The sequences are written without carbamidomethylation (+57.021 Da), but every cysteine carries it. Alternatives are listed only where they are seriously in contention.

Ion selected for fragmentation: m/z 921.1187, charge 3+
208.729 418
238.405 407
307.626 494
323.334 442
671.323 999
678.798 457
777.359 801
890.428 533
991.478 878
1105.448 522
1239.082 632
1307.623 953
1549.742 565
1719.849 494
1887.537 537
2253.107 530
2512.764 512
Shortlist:
#1 VGKPHCPEHGIEITSQTIEQMVDR - highly likely
Modified residues: only the fixed ones
Molecular formula: C116H189N35O39S2
Intensity explained: 58%
Bonds covered: 8 of 23
Protein match: UvrABC system protein A (uvrA, A0ABM5M1K5)
Residues: 117-140
Taxon: Bacillus atrophaeus
Precursor neutral mass: 2760.334 Da
Order not fixed by the main ion series: V1-K3, P4-H9, G10-I11, T14-Q16, E19-R24
Peak annotations:
777.36,y6+
890.43,y7+
991.48,y8+
1307.62,y11+
1549.74,y13+
1719.85,y15+
1239.08,y21++
671.32,b12++

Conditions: Material from Bacillus atrophaeus ATCC 9372 was analysed. Conditions of this sample: strain: ATCC 9372; material: spores; extract: SDS-PAGE single band, trypsin digest. Cleaved with trypsin. The data come from Q Exactive HF.